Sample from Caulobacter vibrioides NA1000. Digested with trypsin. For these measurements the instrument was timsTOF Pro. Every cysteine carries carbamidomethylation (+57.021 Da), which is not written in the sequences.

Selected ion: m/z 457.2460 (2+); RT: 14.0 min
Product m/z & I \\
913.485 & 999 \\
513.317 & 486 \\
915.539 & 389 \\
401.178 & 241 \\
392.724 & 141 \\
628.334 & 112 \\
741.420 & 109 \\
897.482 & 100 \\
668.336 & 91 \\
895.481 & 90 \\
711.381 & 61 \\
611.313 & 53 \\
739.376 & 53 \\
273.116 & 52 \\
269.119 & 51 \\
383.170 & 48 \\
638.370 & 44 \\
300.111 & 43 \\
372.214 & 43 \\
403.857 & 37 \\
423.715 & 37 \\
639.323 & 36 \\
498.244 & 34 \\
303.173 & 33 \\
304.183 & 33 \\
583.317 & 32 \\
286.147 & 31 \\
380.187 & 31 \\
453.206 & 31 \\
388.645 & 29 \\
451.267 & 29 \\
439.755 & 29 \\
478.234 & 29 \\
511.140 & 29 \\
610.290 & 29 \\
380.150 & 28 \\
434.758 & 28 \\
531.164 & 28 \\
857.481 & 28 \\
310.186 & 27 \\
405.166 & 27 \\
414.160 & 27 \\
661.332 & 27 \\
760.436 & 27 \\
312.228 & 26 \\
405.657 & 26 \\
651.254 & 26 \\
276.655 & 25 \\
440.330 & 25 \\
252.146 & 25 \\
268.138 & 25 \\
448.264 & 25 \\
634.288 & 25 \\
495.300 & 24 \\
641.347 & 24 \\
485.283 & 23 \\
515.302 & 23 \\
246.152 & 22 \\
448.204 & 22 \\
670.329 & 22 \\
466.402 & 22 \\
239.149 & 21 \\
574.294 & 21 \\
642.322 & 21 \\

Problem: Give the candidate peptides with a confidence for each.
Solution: ERDPIGAR
Est. probability: 99%
Alternatives: nothing close

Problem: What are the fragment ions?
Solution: y2+ at 246.152 | y3+ at 303.173 | y5+ at 513.317 | y6+ at 628.334 | y7++ at 392.724 | b2+ at 286.147 | b3+ at 401.178 | b5+ at 611.313 | b6+ at 668.336 | b7+ at 739.376 | b2-H2O+ at 268.138 | b2-NH3+ at 269.119 | b3-H2O+ at 383.170 | a5+ at 583.317 | a7+ at 711.381 | prec+ at 913.485